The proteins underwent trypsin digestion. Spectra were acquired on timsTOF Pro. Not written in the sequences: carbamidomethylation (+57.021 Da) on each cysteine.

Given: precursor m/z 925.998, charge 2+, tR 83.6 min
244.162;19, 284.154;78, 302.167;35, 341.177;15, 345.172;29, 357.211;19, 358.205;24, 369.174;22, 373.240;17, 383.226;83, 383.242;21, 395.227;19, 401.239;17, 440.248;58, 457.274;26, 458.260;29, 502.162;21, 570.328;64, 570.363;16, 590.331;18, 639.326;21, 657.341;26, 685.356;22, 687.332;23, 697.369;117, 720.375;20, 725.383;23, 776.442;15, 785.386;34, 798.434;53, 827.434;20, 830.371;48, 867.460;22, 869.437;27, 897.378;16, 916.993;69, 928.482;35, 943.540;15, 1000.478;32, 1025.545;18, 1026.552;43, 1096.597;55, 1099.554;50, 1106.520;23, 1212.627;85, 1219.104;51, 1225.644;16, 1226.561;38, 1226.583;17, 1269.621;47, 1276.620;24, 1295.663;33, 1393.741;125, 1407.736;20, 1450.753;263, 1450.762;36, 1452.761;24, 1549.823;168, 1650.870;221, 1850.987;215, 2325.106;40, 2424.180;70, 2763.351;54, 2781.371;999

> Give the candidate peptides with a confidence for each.
1) TVTVGPAEAVQLDFYLK: 99%

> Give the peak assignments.
b3 302.167
int. VTVG 357.211
int. PAEA 369.174
b4-H2O 383.226
b4 401.239
b5-H2O 440.248
b5 458.260
y4 570.328
y5 685.356
y12^2+ 697.369
y6 798.434
prec-H2O^2+ 916.993
y9 1096.597
y10 1225.644
y12 1393.741
y13 1450.753
y14 1549.823
y15 1650.870
prec 1850.987

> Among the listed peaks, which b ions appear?
b3, b4 and b5.

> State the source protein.
Carboxypeptidase E (cpn1, A0A6P6QGA2, Carassius auratus), residues 402 to 418; the same sequence is also encoded elsewhere (other genes: 1).

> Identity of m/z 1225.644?
Ion: y10. m/z: 1225.644. Corresponds to the last 10 residues (EAVQLDFYLK), charge 1+.

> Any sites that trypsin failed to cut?
No site was missed.